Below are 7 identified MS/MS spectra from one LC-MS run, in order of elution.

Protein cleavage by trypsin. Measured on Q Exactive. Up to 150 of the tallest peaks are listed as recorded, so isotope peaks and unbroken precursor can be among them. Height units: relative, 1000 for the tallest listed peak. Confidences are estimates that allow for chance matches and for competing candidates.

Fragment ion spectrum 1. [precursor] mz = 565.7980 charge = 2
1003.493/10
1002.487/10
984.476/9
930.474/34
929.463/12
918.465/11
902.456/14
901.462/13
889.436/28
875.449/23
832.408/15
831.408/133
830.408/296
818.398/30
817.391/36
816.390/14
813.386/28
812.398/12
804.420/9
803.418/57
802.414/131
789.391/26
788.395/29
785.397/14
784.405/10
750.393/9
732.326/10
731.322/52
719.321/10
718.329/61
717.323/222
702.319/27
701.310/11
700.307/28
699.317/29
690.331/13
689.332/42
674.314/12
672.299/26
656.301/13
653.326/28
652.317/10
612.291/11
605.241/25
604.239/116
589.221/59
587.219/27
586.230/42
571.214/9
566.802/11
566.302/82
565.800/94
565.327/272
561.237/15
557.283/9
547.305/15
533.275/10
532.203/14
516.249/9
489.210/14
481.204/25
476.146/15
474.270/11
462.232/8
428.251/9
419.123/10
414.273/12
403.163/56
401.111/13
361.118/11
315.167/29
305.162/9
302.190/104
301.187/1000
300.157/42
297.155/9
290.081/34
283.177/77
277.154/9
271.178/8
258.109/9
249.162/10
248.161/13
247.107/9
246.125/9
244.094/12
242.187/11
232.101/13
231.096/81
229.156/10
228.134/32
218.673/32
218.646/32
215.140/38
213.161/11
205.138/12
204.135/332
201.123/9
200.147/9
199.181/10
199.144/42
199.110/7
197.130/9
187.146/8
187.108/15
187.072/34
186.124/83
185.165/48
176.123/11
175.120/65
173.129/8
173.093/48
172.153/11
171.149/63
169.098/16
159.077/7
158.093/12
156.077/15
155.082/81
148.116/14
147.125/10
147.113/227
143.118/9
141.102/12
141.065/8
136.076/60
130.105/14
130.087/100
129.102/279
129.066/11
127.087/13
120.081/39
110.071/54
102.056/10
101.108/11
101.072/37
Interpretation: KGEC[+71.0371]DLIPGK
Confidence: firm
Calculated monoisotopic mass: 1129.5801 Da | Matched intensity: 67% | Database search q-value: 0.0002
Fragment assignments: 101.108: a1 | 102.056: imm(E) | 127.087: int(PG-CO) | 129.102: y1-H2O | 130.087: y1-NH3 | 130.105: y1-H2O iso1 | 147.113: y1 | 148.116: y1 iso1 | 155.082: int(PG) | 159.077: int(GE-CO) | 169.098: b2-NH3 | 186.124: b2 | 187.072: int(GE) | 187.108: y2-NH3 | 204.135: y2 | 205.138: y2 iso1 | 283.177: y3-H2O | 290.081: int(C[+71.0371]D) | 297.155: b3-H2O | 301.187: y3 | 302.190: y3 iso1 | 315.167: b3 | 361.118: int(GEC[+71.0371]) | 401.111: int(EC[+71.0371]D-H2O) | 403.163: int(C[+71.0371]DL) | 414.273: y4 | 419.123: int(EC[+71.0371]D) | 476.146: int(GEC[+71.0371]D) | 489.210: b4 | 516.249: int(C[+71.0371]DLI) | 557.283: parent-NH3++ | 565.800: parent++ | 566.302: parent++ iso1 | 566.802: parent++ iso2 | 586.230: b5-H2O | 587.219: b5-NH3 | 604.239: b5 | 605.241: b5 iso1 | 689.332: a6 | 690.331: a6 iso1 | 699.317: b6-H2O | 717.323: b6 | 718.329: b6 iso1 | 802.414: a7 | 803.418: a7 iso1 | 804.420: a7 iso2 | 812.398: b7-H2O | 813.386: b7-NH3 | 830.408: b7 | 831.408: b7 iso1 | 832.408: b7 iso2 | 984.476: b9 | 1002.487: y9 | 1003.493: y9 iso1

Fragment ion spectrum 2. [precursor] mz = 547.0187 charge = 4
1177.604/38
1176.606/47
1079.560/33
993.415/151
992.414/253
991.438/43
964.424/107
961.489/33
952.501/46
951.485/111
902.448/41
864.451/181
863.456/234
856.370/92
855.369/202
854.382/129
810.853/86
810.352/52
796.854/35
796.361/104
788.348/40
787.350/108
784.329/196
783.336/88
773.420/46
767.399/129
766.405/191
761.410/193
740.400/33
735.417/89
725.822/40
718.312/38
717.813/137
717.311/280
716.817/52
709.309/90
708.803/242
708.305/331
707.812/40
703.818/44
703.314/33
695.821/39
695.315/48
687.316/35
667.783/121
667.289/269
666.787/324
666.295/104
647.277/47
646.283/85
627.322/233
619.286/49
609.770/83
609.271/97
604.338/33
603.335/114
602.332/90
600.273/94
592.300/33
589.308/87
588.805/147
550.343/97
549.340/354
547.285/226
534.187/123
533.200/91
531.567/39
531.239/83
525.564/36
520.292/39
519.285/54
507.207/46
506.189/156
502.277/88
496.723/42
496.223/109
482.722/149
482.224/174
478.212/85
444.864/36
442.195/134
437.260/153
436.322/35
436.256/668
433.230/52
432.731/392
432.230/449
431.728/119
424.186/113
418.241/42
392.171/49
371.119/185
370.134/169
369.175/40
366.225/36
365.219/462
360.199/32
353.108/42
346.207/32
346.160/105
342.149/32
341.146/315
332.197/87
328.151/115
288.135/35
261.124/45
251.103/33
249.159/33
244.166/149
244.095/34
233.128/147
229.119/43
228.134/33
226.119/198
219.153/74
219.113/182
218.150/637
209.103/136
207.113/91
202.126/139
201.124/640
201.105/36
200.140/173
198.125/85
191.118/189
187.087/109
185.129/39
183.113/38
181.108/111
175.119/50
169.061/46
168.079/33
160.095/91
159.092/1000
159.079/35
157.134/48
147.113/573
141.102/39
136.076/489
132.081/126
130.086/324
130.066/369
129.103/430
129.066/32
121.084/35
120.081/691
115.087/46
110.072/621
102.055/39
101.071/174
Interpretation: QGSDYLHAHPQDTWLAFAK
Confidence: good
Calculated monoisotopic mass: 2184.0389 Da | Matched intensity: 65% | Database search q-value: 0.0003
Fragment assignments: 101.071: a1 | 110.072: imm(H) | 120.081: imm(F) | 121.084: imm(F) iso1 | 129.103: y1-H2O | 130.086: y1-NH3 | 136.076: imm(Y) | 147.113: y1 | 157.134: int(LA-CO) | 159.092: imm(W) | 160.095: imm(W) iso1 | 168.079: b2-H2O | 169.061: b2-NH3 | 181.108: int(HA-CO) | 183.113: y3++ | 185.129: int(LA) | 191.118: int(AF-CO) | 198.125: int(PQ-CO) | 200.140: y2-H2O | 201.124: y2-NH3 | 202.126: y2-NH3 iso1 | 209.103: int(HA) | 218.150: y2 | 219.113: int(AF) | 219.153: y2 iso1 | 226.119: int(PQ) | 244.095: int(QD) | 288.135: int(TW) | 332.197: int(LAF) | 341.146: int(PQD) | 342.149: int(PQD) iso1 | 346.160: int(HAH) | 365.219: y3 | 366.225: y3 iso1 | 370.134: b4-H2O | 371.119: b4-NH3 | 392.171: b7-H2O++ | 436.256: y4 | 437.260: y4 iso1 | 442.195: int(PQDT) | 496.223: b9-H2O++ | 496.723: b9-H2O++ iso1 | 533.200: b5-H2O | 534.187: b5-NH3 | 549.340: y5 | 550.343: y5 iso1 | 588.805: y10++ | 589.308: y10++ iso1 | 609.271: b11-NH3++ | 609.770: b11-NH3++ iso1 | 646.283: b6-H2O | 666.295: b12-H2O++ | 666.787: b12-NH3++ | 667.289: b12-NH3++ iso1 | 716.817: b13-H2O++ | 717.311: b13-NH3++ | 717.813: b13-NH3++ iso1 | 718.312: b13-NH3++ iso2 | 725.822: b13++ | 735.417: y6 | 783.336: b7-H2O | 784.329: b7-NH3 | 810.352: b14-NH3++ | 810.853: b14-NH3++ iso1 | 854.382: b8-H2O | 855.369: b8-NH3 | 856.370: b8-NH3 iso1 | 951.485: y8 | 991.438: b9-H2O | 992.414: b9-NH3 | 993.415: b9-NH3 iso1 | 1079.560: y9 | 1176.606: y10 | 1177.604: y10 iso1

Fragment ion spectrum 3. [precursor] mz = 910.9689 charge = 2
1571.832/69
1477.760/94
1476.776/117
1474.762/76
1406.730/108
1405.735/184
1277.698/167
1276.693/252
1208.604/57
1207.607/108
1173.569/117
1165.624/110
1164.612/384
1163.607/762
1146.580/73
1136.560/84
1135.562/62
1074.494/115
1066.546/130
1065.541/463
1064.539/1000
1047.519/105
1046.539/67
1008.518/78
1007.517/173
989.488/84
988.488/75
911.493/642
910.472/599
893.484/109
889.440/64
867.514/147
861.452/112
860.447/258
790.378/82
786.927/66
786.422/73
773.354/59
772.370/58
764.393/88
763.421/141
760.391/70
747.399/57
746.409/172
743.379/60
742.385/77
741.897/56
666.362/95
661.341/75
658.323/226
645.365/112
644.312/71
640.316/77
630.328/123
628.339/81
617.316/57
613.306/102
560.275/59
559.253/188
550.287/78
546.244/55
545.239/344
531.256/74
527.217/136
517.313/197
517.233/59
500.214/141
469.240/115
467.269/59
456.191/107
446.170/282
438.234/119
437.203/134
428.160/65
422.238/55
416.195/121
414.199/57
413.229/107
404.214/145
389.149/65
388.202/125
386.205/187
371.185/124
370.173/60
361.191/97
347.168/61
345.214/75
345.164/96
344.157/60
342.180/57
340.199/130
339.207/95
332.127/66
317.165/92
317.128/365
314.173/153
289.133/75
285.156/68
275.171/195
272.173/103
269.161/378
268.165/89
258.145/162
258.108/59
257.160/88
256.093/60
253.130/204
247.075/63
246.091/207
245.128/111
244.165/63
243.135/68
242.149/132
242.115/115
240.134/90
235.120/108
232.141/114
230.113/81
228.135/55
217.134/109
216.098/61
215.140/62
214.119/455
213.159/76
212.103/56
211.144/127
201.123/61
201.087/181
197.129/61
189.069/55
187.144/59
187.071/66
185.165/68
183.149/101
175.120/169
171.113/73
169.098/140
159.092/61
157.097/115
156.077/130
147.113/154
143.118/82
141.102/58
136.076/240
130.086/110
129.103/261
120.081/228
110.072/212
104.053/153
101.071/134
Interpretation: VGGMAEIVGFNTQLEQK
Confidence: firm
Calculated monoisotopic mass: 1819.9138 Da | Matched intensity: 49% | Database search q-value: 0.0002
Fragment assignments: 101.071: imm(Q) | 104.053: imm(M) | 120.081: imm(F) | 129.103: a2 | 130.086: y1-NH3 | 147.113: y1 | 157.097: b2 | 185.165: int(IV-CO) | 189.069: int(GM) | 201.087: int(AE) | 212.103: int(TQ-H2O) | 213.159: int(IV) | 214.119: b3 | 215.140: int(EI-CO) | 216.098: int(NT) | 230.113: int(TQ) | 242.149: int(QL) | 243.135: int(EI) | 246.091: int(GGM) | 257.160: y2-H2O | 258.108: int(EQ) | 258.145: y2-NH3 | 275.171: y2 | 314.173: int(AEI) | 317.128: int(GGMA) | 332.127: int(MAE) | 344.157: int(NTQ) | 386.205: y3-H2O | 388.202: a5 | 389.149: int(GMAE) | 404.214: y3 | 416.195: b5 | 545.239: b6 | 546.244: b6 iso1 | 630.328: a7 | 640.316: b7-H2O | 658.323: b7 | 746.409: y6 | 860.447: y7 | 861.452: y7 iso1 | 1007.517: y8 | 1008.518: y8 iso1 | 1047.519: y9-NH3 | 1064.539: y9 | 1065.541: y9 iso1 | 1066.546: y9 iso2 | 1146.580: y10-NH3 | 1163.607: y10 | 1164.612: y10 iso1 | 1165.624: y10 iso2 | 1276.693: y11 | 1277.698: y11 iso1 | 1405.735: y12 | 1406.730: y12 iso1 | 1476.776: y13

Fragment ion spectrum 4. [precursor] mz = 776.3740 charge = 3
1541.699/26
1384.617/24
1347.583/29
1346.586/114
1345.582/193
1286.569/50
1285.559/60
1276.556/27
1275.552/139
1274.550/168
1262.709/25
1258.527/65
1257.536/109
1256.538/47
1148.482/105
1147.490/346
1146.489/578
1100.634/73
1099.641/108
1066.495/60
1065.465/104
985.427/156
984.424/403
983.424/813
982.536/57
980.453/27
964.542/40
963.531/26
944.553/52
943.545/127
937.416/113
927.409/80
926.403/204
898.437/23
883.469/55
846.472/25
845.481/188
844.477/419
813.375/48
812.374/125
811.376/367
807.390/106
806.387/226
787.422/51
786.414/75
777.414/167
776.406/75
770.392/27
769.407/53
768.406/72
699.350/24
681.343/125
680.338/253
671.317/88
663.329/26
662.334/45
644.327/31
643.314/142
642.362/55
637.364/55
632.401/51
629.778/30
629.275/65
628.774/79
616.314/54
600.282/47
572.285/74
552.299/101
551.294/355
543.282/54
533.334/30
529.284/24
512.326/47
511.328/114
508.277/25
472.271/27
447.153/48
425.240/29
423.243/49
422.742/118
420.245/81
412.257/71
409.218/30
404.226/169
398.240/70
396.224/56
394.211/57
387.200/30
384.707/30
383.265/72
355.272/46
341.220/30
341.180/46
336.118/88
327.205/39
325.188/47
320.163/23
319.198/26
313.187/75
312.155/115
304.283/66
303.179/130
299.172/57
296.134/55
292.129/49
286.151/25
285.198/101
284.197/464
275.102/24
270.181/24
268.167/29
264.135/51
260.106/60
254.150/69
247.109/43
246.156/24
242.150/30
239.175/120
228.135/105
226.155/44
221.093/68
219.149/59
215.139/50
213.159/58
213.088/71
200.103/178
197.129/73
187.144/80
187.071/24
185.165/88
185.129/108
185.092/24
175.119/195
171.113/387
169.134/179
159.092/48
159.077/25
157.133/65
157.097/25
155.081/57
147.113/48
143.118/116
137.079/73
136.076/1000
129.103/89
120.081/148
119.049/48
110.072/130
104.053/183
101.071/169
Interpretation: VAIVGAMSGPVAQYGDMEFTGAR
Confidence: good
Calculated monoisotopic mass: 2326.1086 Da | Matched intensity: 68% | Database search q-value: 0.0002
Fragment assignments: 101.071: imm(Q) | 104.053: imm(M) | 120.081: imm(F) | 129.103: int(VG-CO) | 136.076: imm(Y) | 137.079: imm(Y) iso1 | 143.118: a2 | 155.081: int(GP) | 157.097: int(VG) | 157.133: int(AI-CO) | 159.077: int(TG) | 169.134: int(PV-CO) | 171.113: b2 | 175.119: y1 | 185.129: int(AI) | 185.165: int(IV-CO) | 197.129: int(PV) | 200.103: int(AQ) | 213.159: int(IV) | 221.093: int(YG) | 228.135: int(VGA) | 246.156: y2 | 254.150: int(GPV) | 260.106: int(GAM) | 264.135: int(QY-CO) | 268.167: int(PVA) | 270.181: int(IVG) | 284.197: b3 | 285.198: b3 iso1 | 286.151: y3-NH3 | 292.129: int(QY) | 299.172: int(VAQ) | 303.179: y3 | 325.188: int(GPVA) | 336.118: int(YGD) | 341.180: int(SGPV) | 341.220: int(AIVG) | 355.272: a4 | 383.265: b4 | 387.200: y4-NH3 | 396.224: int(PVAQ) | 404.226: y4 | 511.328: b6 | 551.294: y5 | 552.299: y5 iso1 | 616.314: int(PVAQYG) | 628.774: y11-H2O++ | 629.275: y11-H2O++ iso1 | 629.778: y11-H2O++ iso2 | 642.362: b7 | 680.338: y6 | 681.343: y6 iso1 | 768.406: b9-H2O | 769.407: b9-H2O iso1 | 786.414: b9 | 787.422: b9 iso1 | 811.376: y7 | 812.374: y7 iso1 | 813.375: y7 iso2 | 883.469: b10 | 926.403: y8 | 927.409: y8 iso1 | 982.536: b11 | 983.424: y9 | 984.424: y9 iso1 | 985.427: y9 iso2 | 1146.489: y10 | 1147.490: y10 iso1 | 1256.538: y11-H2O | 1274.550: y11 | 1275.552: y11 iso1 | 1276.556: y11 iso2 | 1345.582: y12 | 1346.586: y12 iso1 | 1347.583: y12 iso2 | 1541.699: y14

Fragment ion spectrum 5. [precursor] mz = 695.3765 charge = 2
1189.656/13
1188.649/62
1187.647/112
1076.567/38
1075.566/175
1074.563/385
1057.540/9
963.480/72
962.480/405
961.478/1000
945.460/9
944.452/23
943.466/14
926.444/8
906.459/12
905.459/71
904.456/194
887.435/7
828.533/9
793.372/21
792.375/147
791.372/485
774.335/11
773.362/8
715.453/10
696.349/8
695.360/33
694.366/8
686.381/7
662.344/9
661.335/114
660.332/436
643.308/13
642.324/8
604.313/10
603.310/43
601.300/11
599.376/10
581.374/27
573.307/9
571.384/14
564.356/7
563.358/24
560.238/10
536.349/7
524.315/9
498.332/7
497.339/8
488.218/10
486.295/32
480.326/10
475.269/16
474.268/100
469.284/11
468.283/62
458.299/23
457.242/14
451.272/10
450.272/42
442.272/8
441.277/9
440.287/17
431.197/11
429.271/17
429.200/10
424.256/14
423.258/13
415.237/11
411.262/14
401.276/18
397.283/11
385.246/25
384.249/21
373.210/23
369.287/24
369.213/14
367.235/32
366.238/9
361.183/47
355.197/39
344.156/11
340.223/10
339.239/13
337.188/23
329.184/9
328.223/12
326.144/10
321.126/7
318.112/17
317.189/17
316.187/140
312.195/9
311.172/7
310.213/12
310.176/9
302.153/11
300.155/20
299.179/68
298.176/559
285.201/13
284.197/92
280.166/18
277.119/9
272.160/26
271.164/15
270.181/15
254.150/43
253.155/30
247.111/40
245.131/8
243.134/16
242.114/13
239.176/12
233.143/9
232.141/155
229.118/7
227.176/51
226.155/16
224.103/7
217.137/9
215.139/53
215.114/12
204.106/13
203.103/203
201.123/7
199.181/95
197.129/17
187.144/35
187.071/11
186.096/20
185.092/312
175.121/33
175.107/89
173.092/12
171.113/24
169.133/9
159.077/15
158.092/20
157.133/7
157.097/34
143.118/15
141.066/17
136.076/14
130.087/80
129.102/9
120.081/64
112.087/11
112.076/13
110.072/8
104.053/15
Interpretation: TTLLGLMGELEGR
Confidence: firm
Calculated monoisotopic mass: 1388.7334 Da | Matched intensity: 85% | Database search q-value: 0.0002
Fragment assignments: 104.053: imm(M) | 112.087: imm(R-NH3) | 143.118: int(LG-CO) | 158.092: y1-NH3 | 159.077: int(GE-CO) | 171.113: int(LG) | 175.107: a2 | 175.121: y1 | 185.092: b2-H2O | 186.096: b2-H2O iso1 | 187.071: int(GE) | 187.144: int(TL-CO) | 197.129: int(TL-H2O) | 199.181: int(LL-CO) | 203.103: b2 | 204.106: b2 iso1 | 215.114: y2-NH3 | 215.139: int(TL) | 217.137: int(LM-CO) | 227.176: int(LL) | 232.141: y2 | 233.143: y2 iso1 | 243.134: int(EL) | 245.131: int(LM) | 284.197: int(LLG) | 285.201: int(LLG) iso1 | 298.176: b3-H2O | 299.179: b3-H2O iso1 | 300.155: int(GEL) | 302.153: int(GLM) | 310.213: int(TLL-H2O) | 316.187: b3 | 317.189: b3 iso1 | 318.112: int(MGE) | 328.223: int(TLL) | 344.156: y3-NH3 | 361.183: y3 | 385.246: int(TLLG) | 397.283: int(LLGL) | 401.276: a4 | 411.262: b4-H2O | 415.237: int(LGLM) | 429.200: int(GELE) | 429.271: b4 | 431.197: int(LMGE) | 457.242: y4-NH3 | 458.299: a5 | 468.283: b5-H2O | 469.284: b5-H2O iso1 | 474.268: y4 | 475.269: y4 iso1 | 486.295: b5 | 571.384: a6 | 599.376: b6 | 603.310: y5 | 604.313: y5 iso1 | 642.324: y6-H2O | 643.308: y6-NH3 | 660.332: y6 | 661.335: y6 iso1 | 773.362: y7-H2O | 791.372: y7 | 792.375: y7 iso1 | 793.372: y7 iso2 | 887.435: y8-NH3 | 904.456: y8 | 905.459: y8 iso1 | 906.459: y8 iso2 | 943.466: y9-H2O | 944.452: y9-NH3 | 945.460: y9-NH3 iso1 | 961.478: y9 | 962.480: y9 iso1 | 963.480: y9 iso2 | 1057.540: y10-NH3 | 1074.563: y10 | 1075.566: y10 iso1 | 1076.567: y10 iso2 | 1187.647: y11 | 1188.649: y11 iso1 | 1189.656: y11 iso2

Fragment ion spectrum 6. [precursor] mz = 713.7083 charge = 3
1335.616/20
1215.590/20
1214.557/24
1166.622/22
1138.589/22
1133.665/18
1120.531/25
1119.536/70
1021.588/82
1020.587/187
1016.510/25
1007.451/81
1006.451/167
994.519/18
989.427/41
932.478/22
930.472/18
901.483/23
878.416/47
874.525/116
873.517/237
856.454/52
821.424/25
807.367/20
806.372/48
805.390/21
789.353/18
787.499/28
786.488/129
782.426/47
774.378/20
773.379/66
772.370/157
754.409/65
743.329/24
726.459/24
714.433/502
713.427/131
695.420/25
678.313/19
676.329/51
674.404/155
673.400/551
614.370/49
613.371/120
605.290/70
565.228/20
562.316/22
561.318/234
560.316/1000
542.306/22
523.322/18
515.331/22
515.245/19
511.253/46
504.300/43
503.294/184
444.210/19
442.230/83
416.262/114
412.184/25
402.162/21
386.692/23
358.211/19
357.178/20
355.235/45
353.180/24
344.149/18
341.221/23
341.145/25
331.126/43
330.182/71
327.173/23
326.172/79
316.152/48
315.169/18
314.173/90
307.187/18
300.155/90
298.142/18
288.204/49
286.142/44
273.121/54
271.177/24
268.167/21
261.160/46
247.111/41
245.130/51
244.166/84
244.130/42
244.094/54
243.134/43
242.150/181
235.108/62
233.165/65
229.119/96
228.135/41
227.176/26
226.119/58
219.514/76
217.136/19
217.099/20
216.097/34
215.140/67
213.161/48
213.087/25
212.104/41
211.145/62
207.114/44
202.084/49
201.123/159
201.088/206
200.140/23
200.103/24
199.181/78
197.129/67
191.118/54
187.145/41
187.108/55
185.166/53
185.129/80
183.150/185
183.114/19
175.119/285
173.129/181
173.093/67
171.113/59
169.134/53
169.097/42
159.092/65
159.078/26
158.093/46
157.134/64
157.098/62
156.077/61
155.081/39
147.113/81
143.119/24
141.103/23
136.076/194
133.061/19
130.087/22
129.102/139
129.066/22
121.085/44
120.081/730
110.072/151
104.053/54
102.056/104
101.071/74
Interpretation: AELQYASNELFSLIGSGAIR
Confidence: firm
Calculated monoisotopic mass: 2138.1008 Da | Matched intensity: 62% | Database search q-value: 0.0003
Fragment assignments: 101.071: imm(Q) | 102.056: imm(E) | 120.081: imm(F) | 121.085: imm(F) iso1 | 129.066: int(GA) | 136.076: imm(Y) | 143.119: int(IG-CO) | 157.134: int(AI-CO) | 158.093: y1-NH3 | 159.078: int(AS) | 171.113: int(IG) | 173.093: a2 | 173.129: int(SL-CO) | 175.119: y1 | 183.114: int(SL-H2O) | 185.129: int(AI) | 199.181: int(LI-CO) | 201.088: b2 | 201.123: int(SL) | 202.084: int(SN) | 207.114: int(YA-CO) | 215.140: int(EL-CO) | 216.097: int(SGA) | 227.176: int(LI) | 233.165: int(LF-CO) | 235.108: int(YA) | 242.150: int(LQ) | 243.134: int(EL) | 244.094: int(NE) | 261.160: int(LF) | 271.177: y2-NH3 | 273.121: int(ASN) | 288.204: y2 | 314.173: b3 | 315.169: int(IGSG) | 331.126: int(SNE) | 357.178: int(NEL) | 402.162: int(ASNE) | 416.262: y4 | 442.230: b4 | 444.210: int(SNEL) | 503.294: y5 | 504.300: y5 iso1 | 542.306: y6-H2O | 560.316: y6 | 561.318: y6 iso1 | 562.316: y6 iso2 | 605.290: b5 | 673.400: y7 | 674.404: y7 iso1 | 676.329: b6 | 786.488: y8 | 787.499: y8 iso1 | 873.517: y9 | 874.525: y9 iso1 | 989.427: b9-NH3 | 1006.451: b9 | 1007.451: b9 iso1 | 1020.587: y10 | 1021.588: y10 iso1 | 1119.536: b10 | 1120.531: b10 iso1 | 1133.665: y11 | 1335.616: b12-H2O

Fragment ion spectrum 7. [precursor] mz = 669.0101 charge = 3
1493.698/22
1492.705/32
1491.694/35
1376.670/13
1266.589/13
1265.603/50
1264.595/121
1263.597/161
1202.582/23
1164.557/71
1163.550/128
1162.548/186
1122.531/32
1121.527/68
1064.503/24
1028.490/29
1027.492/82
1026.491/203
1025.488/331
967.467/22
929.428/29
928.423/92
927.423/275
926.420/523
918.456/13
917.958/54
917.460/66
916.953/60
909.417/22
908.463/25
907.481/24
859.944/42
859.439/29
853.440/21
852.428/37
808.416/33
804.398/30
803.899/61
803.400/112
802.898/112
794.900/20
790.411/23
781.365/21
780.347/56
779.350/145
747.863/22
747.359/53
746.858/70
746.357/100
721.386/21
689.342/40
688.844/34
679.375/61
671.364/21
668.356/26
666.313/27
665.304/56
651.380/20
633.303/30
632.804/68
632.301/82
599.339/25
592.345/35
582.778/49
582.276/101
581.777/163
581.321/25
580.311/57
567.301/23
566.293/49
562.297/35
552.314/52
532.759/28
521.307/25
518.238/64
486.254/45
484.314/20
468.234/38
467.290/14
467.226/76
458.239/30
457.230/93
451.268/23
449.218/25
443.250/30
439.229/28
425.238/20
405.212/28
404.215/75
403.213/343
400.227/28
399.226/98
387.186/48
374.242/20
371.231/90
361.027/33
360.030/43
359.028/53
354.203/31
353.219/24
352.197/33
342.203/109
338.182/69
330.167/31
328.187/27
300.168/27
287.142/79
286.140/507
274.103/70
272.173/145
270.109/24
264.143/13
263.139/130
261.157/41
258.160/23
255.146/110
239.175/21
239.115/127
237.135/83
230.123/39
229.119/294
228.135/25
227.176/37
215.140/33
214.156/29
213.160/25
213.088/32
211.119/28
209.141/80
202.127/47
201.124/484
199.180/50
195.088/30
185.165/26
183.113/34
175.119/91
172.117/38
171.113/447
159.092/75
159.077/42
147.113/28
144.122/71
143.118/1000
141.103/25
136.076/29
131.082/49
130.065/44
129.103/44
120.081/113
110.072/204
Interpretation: SADLVLWVGPDMEAFLNK
Confidence: good
Calculated monoisotopic mass: 2004.0026 Da | Matched intensity: 8% | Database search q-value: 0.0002
Fragment assignments: 120.081: imm(F) | 129.103: y1-H2O | 131.082: y2++ | 147.113: y1 | 159.077: b2 | 159.092: imm(W) | 261.157: y2 | 274.103: b3 | 352.197: y6-H2O++ | 374.242: y3 | 387.186: b4 | 486.254: b5 | 521.307: y4 | 532.759: y9++ | 592.345: y5 | 599.339: b6 | 721.386: y6 | 852.428: y7 | 1064.503: y9 | 1121.527: y10 | 1122.531: y10 iso1 | 1202.582: y11-H2O